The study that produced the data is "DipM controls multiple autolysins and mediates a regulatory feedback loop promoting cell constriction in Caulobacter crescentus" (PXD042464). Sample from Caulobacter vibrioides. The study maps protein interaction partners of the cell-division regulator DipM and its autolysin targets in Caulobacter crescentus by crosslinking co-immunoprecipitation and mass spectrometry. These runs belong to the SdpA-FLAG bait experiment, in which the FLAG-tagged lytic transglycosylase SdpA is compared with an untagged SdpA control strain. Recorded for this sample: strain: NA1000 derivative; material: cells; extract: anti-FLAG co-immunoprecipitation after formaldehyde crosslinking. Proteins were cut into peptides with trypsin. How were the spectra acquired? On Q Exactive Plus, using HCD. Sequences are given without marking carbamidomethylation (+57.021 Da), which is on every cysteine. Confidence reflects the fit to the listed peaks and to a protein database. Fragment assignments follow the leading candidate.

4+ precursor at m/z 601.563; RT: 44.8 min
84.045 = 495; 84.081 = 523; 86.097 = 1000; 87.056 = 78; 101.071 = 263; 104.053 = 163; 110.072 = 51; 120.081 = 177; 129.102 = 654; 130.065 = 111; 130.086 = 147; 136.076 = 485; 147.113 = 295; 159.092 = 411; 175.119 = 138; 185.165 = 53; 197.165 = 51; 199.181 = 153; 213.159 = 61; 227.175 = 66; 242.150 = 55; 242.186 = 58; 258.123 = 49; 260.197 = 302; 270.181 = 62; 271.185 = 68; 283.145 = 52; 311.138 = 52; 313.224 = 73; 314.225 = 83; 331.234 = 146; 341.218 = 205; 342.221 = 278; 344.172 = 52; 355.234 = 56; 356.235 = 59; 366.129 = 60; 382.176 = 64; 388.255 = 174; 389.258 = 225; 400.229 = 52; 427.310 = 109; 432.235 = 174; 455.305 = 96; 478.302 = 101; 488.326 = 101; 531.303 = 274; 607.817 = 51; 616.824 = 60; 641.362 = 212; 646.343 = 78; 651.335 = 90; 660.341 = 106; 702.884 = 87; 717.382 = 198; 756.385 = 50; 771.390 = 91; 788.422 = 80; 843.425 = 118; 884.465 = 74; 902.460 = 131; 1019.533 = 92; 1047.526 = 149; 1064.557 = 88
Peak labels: {"86.10": "immonium L/I", "129.10": "y1-H2O", "84.08": "immonium K-NH3", "84.05": "immonium E-H2O", "136.08": "immonium Y", "159.09": "immonium W", "260.20": "y2", "147.11": "y1", "101.07": "immonium Q", "641.36": "b5", "120.08": "immonium F", "199.18": "a2", "1047.53": "b8", "130.09": "y1-NH3", "331.23": "y3", "843.43": "y7", "660.34": "b11++", "478.30": "y4", "1019.53": "a8", "651.34": "b11-H2O++", "884.47": "b7", "313.22": "y3-H2O", "227.18": "b2", "382.18": "internal YFA", "366.13": "internal SDY", "616.82": "b10++", "242.15": "internal IQ", "311.14": "internal YF", "283.15": "internal YF-CO", "607.82": "b10-H2O++"}
Proposed sequence: ILREEWGYKGSIQSDYFAIK, near certain
Modifications: none
Share of listed intensity explained: 64%
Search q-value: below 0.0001
Source protein: beta-glucosidase (CCNA_03149, A0A0H3CBJ4)
Residues: 329-348
Observed mass: 2402.223 Da
Residues whose order the peaks leave open: R3-E5, W6-G7, K9-G10, I12-Q13, S14-Y16
Probable second peptide in the scan: KIVSDGNGMNAWVAWR [z=3] - y1 175.12, b2 242.19, y3 432.24, y4 531.30, y5 717.38, y6 788.42, y7 902.46